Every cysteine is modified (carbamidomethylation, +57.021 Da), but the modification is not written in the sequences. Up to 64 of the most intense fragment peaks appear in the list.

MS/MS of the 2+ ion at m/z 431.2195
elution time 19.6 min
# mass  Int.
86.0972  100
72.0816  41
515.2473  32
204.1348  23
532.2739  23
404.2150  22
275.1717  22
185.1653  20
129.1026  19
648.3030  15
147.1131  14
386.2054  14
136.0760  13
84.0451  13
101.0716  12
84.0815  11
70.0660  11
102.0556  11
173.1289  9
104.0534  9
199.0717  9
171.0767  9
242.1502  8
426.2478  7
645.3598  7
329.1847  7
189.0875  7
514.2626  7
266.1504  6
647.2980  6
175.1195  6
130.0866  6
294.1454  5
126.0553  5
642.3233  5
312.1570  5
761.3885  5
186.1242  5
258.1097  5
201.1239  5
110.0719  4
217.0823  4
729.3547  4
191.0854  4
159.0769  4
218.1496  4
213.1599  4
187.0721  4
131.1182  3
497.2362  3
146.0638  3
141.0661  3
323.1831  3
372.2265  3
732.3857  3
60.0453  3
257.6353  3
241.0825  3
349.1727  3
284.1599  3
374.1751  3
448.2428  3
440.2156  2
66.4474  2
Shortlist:
1. ESLQEAGK (secure, 99%)
Modifications: none; Molecular formula: C35H60N10O15; Monoisotopic mass: 860.4240 Da; Error: +0.6 ppm; Matched intensity: 65%; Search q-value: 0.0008; Species: Mus musculus; Order not fixed by the main ion series: none
Fragment ions: immonium S 60.0453 | immonium E-H2O 84.0451 | immonium K-NH3 84.0815 | immonium L/I 86.0972 | immonium Q 101.0716 | a1 102.0556 | y1-H2O 129.1026 | y1-NH3 130.0866 | y1 147.1131 | internal SL-CO 173.1289 | y2-H2O 186.1242 | a2 189.0875 | b2-H2O 199.0717 | internal SL 201.1239 | y2 204.1348 | b2 217.0823 | internal LQ 242.1502 | y5-H2O^2 257.6353 | internal QE 258.1097 | y3 275.1717 | b3-H2O 312.1570 | y6^2 323.1831 | internal SLQ 329.1847 | y4-H2O 386.2054 | y4 404.2150 | b4-H2O 440.2156 | y5-H2O 514.2626 | y5-NH3 515.2473 | y5 532.2739 | y6 645.3598 | y7 732.3857

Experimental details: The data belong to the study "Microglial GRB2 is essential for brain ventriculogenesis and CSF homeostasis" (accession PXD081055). Sample: Mus musculus. The study asks how loss of the adaptor protein GRB2 in microglia affects brain development and cerebrospinal fluid homeostasis. Whole brains from control (Grb2 fl/fl) mice and hydrocephalic mice with microglia-specific Grb2 deletion (Cx3cr1-Cre Grb2 fl/fl) were compared by label-free proteomics. Conditions of this sample: material: whole brain; genotype: wild type (Grb2 fl/fl control). The digesting enzyme was trypsin. Instrument: Q Exactive Plus (fragmentation by HCD).